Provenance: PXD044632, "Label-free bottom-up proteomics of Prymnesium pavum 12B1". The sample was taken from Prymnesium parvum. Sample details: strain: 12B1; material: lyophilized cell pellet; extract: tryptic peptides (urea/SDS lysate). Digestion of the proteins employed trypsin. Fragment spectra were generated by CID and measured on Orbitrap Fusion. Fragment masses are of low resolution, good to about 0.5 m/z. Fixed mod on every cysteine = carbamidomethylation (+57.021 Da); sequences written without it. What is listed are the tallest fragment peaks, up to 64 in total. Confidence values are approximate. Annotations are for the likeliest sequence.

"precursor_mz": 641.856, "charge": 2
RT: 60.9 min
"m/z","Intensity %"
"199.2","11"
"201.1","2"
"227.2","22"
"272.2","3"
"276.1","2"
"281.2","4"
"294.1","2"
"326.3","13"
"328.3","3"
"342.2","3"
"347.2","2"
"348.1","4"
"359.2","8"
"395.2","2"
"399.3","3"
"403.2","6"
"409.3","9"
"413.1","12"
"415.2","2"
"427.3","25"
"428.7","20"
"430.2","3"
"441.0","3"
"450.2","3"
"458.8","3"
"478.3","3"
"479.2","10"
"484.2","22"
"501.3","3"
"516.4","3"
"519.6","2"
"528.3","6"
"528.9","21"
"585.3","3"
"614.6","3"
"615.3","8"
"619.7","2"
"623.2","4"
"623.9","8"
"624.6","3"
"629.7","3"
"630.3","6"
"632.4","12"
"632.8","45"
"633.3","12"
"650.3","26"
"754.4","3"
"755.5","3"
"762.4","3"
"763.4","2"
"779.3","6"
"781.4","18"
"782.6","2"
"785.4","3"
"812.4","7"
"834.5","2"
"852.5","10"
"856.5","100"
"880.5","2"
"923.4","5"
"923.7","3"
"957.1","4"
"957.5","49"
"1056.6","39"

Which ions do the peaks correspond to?
y3 +NNR 403.2, y4 +L 516.4, y5 +N 630.3, y7 +PE 856.5, y7^2+ 428.7, y8 +T 957.5, y8^2+ 479.2, y9 +V 1056.6, y9^2+ 528.9, y10^2+ +L 585.3, b2 +IL 227.2, b3 +V 326.3, b4 +T 427.3, b8 880.5, y2-17 272.2, b4-18 409.3, a2 199.2, a4 399.3, parent-18^2+ 632.8

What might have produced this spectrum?
ILVTPENLNNR
Match probability: 99%

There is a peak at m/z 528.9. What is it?
m/z 528.9 = y9^2+; the last 9 residues (VTPENLNNR), charge 2+.

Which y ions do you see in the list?
y3, y4, y5, y7, y8, y9 and y10.

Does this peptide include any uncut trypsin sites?
Missed cleavages: none.